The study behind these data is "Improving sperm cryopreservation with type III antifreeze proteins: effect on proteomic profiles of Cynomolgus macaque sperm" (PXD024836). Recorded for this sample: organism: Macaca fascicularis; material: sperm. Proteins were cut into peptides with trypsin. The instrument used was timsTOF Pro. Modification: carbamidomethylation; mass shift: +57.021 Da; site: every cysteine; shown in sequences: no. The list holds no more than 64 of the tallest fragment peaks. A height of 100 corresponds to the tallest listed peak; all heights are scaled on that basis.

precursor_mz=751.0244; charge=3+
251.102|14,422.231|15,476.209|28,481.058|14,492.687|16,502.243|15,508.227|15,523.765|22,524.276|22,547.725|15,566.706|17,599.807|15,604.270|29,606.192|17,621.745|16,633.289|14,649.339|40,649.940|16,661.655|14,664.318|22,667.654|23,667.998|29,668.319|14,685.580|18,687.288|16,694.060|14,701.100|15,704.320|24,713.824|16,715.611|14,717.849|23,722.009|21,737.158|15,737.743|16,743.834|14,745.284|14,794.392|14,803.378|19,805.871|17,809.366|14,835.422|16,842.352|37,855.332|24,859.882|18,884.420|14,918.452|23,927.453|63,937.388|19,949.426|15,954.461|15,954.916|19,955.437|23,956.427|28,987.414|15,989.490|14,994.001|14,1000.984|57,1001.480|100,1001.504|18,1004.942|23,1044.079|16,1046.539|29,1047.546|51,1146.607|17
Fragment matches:
1046.539 → y9
927.453 → y16(2+)
1000.984 → y17(2+) +F
667.654 → y17(3+)
722.009 → y18(3+) +Y
251.102 → b2 +SY
954.916 → b16(2+)
918.452 → y16-H2O(2+)
1001.480 → y17(2+) M+1
Leading candidate: SYFSGFEHHIPQYSLDVPK
Confidence in the match: 0.50
Not ruled out: -